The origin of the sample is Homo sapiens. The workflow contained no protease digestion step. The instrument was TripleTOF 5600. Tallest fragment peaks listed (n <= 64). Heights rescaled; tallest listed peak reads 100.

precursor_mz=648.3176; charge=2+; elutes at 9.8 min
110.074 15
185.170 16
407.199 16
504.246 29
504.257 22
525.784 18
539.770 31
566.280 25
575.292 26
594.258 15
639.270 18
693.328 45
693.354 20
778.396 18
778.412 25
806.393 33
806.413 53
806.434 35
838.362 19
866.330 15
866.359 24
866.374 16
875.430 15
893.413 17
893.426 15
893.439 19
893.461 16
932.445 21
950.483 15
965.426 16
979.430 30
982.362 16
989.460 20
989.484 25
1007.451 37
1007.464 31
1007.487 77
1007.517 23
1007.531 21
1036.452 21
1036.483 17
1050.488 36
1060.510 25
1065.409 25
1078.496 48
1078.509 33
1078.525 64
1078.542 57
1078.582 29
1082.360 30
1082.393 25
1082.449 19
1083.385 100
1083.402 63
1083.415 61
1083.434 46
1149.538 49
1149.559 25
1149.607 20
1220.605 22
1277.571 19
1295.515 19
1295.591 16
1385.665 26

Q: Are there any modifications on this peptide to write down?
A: No.

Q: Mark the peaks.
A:
* 693.328 = b8+
* 806.413 = b9+ +L
* 893.439 = b10+ +S
* 1007.487 = b12+ +GG
* 504.246 = b12++
* 1078.525 = b13+ +A
* 539.770 = b13++
* 1149.559 = b14+ +A
* 575.292 = b14++
* 1220.605 = b15+ +A
* 504.257 = b5-H2O+
* 875.430 = b10-H2O+
* 932.445 = b11-H2O+
* 989.484 = b12-H2O+
* 1060.510 = b13-H2O+
* 566.280 = b14-H2O++
* 778.412 = a9+
* 110.074 = H immonium

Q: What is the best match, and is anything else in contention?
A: VIHGDGGGLSGGAAAG
Probability: 0.99

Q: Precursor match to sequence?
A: m/z (calc) = 648.3206; error = -4.6 ppm.

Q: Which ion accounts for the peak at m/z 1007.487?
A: It is b12+ at m/z 1007.487: the first 12 residues (VIHGDGGGLSGG), charge 1+.